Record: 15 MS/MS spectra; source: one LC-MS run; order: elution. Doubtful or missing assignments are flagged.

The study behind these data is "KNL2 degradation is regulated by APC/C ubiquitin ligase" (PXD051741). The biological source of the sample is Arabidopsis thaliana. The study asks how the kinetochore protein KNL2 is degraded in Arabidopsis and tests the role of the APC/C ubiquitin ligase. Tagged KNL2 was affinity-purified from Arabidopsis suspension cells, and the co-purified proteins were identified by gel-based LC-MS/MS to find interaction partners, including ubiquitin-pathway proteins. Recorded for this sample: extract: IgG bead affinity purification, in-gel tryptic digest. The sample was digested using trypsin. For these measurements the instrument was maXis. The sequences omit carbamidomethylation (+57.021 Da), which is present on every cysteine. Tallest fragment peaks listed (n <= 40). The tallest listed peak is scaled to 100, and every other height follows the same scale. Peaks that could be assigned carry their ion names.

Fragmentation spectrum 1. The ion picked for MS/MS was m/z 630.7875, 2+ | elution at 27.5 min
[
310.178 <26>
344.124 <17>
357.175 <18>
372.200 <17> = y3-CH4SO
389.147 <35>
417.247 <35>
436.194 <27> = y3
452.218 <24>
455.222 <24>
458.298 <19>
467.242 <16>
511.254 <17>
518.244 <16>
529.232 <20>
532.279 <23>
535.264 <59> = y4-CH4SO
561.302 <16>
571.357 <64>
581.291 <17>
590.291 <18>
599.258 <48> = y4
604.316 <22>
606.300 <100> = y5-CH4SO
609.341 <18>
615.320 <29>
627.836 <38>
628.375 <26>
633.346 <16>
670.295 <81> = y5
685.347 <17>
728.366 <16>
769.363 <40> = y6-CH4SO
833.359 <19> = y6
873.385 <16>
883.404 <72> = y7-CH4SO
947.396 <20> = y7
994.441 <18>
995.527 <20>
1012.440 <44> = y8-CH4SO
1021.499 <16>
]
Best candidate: ALENYAYNM[Oxidation]R
Assignment confidence: confident, 99%
Other contenders: none
Bonds covered: 5 of 9

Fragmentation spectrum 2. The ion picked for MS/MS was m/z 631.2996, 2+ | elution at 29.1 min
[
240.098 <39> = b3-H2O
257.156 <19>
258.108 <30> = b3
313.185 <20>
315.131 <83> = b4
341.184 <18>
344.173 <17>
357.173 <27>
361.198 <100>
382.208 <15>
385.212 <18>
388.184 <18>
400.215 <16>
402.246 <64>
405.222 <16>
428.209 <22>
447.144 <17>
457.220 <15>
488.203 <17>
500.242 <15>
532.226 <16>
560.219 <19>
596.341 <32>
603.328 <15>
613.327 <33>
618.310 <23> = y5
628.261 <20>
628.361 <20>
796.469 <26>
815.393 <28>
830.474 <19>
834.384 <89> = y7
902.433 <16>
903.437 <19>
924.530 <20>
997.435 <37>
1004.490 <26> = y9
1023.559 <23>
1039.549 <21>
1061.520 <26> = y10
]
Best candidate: [Delta:H(2)C(2)]-SSGGLSEDDIQK
Assignment confidence: tentative, 40%
Other contenders: none

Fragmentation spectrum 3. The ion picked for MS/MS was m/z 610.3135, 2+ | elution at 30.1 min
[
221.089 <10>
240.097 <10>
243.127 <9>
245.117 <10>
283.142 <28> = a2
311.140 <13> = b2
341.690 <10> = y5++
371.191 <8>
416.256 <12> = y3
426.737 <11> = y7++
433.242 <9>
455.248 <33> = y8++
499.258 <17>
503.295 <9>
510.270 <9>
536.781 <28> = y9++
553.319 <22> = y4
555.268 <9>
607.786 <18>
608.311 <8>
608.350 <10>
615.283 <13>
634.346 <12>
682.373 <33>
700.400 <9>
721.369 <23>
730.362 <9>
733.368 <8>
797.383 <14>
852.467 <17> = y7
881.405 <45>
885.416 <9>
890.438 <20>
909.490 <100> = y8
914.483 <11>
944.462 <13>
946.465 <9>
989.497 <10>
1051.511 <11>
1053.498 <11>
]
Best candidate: FYGGIEHQLR
Assignment confidence: confident, 99%
Other contenders: none
Bonds covered: 6 of 9

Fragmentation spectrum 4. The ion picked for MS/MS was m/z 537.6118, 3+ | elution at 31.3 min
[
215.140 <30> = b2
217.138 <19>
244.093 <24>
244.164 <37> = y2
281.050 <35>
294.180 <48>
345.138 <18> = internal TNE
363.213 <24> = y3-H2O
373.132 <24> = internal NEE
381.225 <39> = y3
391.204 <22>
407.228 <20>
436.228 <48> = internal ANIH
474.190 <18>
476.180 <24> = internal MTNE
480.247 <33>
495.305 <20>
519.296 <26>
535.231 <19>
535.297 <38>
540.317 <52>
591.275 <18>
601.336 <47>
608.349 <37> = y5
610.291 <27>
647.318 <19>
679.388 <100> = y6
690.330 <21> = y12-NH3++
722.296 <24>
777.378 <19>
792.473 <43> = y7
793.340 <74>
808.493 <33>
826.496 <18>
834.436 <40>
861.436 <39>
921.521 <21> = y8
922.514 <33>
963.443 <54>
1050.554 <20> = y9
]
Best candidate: TLMTNEEIANIHPK
Assignment confidence: confident, 99%
Other contenders: none
Bonds covered: 8 of 13

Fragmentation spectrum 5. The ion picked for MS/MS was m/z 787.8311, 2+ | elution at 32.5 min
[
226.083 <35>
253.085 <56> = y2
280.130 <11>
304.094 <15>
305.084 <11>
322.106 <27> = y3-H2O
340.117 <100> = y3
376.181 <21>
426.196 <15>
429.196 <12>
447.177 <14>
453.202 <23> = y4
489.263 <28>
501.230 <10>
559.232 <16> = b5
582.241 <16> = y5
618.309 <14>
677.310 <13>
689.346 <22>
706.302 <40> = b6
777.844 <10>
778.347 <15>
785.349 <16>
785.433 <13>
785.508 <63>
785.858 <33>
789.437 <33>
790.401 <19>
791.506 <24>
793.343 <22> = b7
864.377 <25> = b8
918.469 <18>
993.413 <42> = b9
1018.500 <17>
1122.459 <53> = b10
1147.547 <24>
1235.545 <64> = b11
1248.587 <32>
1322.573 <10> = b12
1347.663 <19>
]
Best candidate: GEDKEFSAEEISSM[Oxidation]
Assignment confidence: confident, 99%
Other contenders: none
Bonds covered: 8 of 13
Protein: Heat shock 70 kDa protein 3 (HSP70-3, O65719)

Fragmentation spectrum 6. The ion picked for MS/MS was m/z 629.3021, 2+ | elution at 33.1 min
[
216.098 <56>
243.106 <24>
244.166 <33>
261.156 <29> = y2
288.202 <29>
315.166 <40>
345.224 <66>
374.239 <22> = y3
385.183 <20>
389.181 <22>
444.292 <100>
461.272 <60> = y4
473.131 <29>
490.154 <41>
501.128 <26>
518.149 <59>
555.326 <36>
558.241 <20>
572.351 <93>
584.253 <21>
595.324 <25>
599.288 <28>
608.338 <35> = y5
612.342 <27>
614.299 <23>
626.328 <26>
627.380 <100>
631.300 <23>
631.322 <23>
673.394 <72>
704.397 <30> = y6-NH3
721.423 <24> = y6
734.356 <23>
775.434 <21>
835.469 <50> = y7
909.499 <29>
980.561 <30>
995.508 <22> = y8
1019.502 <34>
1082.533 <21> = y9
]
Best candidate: SSSCNLFSINK with an M+1 precursor
Assignment confidence: confident, 99%
Other contenders: none
Bonds covered: 8 of 10

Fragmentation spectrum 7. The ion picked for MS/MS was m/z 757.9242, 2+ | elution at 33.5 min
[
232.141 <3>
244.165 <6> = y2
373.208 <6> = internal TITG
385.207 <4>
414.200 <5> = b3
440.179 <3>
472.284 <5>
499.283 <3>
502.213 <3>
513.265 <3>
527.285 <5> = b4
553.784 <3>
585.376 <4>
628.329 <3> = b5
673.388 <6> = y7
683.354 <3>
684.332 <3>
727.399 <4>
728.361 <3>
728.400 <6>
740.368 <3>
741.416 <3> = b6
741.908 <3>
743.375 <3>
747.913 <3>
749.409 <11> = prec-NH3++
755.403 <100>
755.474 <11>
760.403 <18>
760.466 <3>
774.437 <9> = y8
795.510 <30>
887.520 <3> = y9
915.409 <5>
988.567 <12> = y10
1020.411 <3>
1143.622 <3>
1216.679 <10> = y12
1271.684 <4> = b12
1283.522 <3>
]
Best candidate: [Acetyl]-KQDITITGASTLPK
Assignment confidence: leaning, 75%
Other contenders: K[Acetyl]QDITITGASTLPK (doubtful, 10%)

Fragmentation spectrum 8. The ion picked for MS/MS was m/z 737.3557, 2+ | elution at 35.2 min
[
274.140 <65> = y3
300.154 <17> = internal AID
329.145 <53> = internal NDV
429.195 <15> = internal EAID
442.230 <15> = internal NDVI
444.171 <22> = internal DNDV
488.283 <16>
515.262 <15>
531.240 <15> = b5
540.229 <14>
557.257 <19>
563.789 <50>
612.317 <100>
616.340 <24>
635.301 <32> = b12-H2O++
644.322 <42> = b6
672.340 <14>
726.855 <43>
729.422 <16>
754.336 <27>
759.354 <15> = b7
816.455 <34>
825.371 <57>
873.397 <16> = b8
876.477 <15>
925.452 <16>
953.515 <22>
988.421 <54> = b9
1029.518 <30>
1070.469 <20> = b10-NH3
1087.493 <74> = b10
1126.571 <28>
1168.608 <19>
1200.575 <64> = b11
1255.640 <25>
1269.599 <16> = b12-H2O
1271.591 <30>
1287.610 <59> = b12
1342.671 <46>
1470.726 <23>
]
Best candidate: DKSEAIDNDVISPA
Assignment confidence: confident, 99%
Other contenders: none
Bonds covered: 8 of 13

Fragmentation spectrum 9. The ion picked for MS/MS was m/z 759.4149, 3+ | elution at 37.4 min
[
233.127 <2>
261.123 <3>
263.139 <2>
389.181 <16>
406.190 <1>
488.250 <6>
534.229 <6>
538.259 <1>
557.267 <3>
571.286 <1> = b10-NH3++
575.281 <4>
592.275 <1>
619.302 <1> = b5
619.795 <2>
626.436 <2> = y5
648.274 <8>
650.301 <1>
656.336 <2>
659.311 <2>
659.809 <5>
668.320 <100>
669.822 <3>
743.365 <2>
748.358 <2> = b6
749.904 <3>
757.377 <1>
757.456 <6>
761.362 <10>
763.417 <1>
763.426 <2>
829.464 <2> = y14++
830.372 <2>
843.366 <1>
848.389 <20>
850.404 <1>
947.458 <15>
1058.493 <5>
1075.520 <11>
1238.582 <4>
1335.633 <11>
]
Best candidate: DYIQVEQGKPYESIIIKPR
Assignment confidence: tentative, 50%
Other contenders: none

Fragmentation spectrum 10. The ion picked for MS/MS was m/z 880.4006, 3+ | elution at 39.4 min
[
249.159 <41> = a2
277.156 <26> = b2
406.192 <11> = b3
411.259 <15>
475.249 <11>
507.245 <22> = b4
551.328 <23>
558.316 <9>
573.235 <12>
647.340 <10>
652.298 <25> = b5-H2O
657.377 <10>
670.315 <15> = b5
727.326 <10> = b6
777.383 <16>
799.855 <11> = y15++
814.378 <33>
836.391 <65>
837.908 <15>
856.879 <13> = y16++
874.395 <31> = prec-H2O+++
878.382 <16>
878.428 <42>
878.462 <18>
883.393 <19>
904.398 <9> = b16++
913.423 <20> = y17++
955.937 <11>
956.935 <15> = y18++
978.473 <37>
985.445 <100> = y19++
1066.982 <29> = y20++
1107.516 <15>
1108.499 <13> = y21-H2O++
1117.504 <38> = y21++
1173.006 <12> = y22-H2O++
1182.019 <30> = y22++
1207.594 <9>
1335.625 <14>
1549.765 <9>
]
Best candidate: YIETYGSLNN[Deamidated]GDHVENAEESLAGR
Assignment confidence: leaning, 70%
Other contenders: YIETYGSLNNGDHVEN[Deamidated]AEESLAGR (doubtful, 15%)

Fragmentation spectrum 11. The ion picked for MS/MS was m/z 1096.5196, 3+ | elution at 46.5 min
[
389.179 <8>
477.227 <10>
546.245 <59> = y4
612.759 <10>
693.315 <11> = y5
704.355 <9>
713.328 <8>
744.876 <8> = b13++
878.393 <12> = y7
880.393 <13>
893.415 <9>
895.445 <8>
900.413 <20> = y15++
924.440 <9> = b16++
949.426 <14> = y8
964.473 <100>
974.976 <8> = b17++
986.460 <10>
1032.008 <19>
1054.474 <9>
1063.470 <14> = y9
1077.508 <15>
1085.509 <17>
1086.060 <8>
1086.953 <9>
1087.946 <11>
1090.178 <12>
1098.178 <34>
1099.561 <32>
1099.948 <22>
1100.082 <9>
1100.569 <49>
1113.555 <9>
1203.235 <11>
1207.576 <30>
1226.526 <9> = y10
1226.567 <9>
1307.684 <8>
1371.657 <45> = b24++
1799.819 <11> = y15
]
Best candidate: IRPTQEELESFGTPDFTIYNAGQFPCNR
Assignment confidence: fairly confident, 90%
Other contenders: none
Bonds covered: 9 of 27

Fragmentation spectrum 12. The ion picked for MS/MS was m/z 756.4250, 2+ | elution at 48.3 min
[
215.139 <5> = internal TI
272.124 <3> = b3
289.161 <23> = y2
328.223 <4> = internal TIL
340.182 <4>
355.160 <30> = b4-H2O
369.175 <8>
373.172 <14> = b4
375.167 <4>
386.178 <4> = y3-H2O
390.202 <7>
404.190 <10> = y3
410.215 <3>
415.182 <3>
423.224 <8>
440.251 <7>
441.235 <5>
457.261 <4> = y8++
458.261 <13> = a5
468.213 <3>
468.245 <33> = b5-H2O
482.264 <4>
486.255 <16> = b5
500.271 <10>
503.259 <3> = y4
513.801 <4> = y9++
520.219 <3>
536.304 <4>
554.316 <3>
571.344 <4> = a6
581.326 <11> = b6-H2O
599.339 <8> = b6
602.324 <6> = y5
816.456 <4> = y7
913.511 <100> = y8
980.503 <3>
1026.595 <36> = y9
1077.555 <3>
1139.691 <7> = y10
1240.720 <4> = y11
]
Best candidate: GDVTILPTLVVN[Deamidated]NR
Assignment confidence: fairly confident, 95%
Other contenders: none
Bonds covered: 9 of 13

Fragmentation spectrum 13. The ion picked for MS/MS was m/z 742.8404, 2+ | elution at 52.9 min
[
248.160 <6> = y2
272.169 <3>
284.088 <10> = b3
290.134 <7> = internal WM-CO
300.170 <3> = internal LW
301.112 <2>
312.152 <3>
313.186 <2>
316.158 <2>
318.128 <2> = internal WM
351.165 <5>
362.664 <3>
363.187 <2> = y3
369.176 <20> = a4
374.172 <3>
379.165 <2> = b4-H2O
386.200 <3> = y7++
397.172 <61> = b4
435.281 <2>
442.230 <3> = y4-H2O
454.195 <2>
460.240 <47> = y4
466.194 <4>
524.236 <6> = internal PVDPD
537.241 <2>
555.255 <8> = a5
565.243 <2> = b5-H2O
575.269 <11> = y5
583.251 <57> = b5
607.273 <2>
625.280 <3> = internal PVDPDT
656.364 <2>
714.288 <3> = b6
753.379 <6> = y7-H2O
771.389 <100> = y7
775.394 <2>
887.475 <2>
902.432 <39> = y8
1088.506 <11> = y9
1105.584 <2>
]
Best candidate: EN[Ammonia-loss]GLWMPVDPDTK
Assignment confidence: leaning, 70%
Other contenders: none

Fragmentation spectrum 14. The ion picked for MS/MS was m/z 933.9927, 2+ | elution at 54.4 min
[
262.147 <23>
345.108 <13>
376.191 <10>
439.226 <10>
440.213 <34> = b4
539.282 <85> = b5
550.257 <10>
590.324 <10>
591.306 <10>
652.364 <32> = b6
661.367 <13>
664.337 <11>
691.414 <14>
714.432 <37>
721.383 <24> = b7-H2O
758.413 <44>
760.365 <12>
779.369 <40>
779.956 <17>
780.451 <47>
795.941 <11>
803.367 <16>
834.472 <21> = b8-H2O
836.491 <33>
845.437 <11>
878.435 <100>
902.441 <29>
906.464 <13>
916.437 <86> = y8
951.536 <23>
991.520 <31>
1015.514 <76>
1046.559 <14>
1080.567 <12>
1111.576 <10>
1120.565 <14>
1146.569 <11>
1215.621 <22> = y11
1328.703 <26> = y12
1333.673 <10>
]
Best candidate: [Delta:H(2)C(2)]-VADQVLSIVPTDEDAIR
Assignment confidence: doubtful, 35%
Other contenders: none

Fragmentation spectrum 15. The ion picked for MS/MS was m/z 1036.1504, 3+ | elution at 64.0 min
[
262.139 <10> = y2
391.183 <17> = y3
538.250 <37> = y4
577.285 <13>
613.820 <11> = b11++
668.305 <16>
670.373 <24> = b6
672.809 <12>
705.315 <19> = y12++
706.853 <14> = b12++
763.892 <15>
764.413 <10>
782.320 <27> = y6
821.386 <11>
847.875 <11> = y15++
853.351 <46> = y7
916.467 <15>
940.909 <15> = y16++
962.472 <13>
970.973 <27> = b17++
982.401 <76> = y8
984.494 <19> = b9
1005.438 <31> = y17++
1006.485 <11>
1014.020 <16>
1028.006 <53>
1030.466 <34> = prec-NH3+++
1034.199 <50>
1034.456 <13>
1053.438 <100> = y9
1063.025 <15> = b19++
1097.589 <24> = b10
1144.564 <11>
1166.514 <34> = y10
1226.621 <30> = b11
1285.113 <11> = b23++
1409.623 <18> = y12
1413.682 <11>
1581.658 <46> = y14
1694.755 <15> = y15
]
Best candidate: KIEDAIDQAIEWLDGN[Deamidated]QLAEADEFEDK
Assignment confidence: leaning, 80%
Other contenders: KIEDAIDQAIEWLDGNQ[Deamidated]LAEADEFEDK (doubtful, 15%)